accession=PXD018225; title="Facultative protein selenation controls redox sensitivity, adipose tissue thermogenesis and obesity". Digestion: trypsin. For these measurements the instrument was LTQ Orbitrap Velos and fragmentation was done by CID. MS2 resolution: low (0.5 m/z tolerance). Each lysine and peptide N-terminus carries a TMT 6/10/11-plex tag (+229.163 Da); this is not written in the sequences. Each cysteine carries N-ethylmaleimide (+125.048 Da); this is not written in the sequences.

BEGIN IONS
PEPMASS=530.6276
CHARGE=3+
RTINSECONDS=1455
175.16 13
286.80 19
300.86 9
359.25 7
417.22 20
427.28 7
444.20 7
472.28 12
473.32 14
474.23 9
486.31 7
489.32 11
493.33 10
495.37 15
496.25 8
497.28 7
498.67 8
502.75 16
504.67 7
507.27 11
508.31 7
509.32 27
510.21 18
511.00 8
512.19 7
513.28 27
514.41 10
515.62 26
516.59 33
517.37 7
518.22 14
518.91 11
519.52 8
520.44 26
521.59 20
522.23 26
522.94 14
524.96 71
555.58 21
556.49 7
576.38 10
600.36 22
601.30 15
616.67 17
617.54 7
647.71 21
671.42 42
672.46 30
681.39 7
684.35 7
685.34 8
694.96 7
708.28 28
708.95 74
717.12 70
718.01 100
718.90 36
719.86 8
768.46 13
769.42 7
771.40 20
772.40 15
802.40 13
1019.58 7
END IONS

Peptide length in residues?
Length: 11 residues.

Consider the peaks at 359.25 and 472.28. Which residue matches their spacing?
Gap of 113.03 observed, consistent with residue mass 113.08 for leucine or isoleucine (L/I).

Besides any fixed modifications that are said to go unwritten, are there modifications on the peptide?
No, none to report.

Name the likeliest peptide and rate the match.
ELQAMSEQLRR 99%

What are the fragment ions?
| m/z | ion |
|---|---|
| 175.16 | y1 |
| 286.80 | y4^2+ |
| 359.25 | b1 |
| 427.28 | y3-NH3 |
| 472.28 | b2 |
| 524.96 | precursor-H2O^3+ |
| 600.36 | b3 |
| 616.67 | y10^2+ |
| 671.42 | b4 |
| 684.35 | y5-NH3 |
| 708.28 | b10^2+ |
| 802.40 | b5 |

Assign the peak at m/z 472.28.
m/z 472.28 is identified as b2, representing the first 2 residues (EL), charge 1+.

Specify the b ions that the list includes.
b1, b2, b3, b4, b5 and b10.

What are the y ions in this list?
y1, y4 and y10.

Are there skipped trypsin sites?
The count is 1, after R10.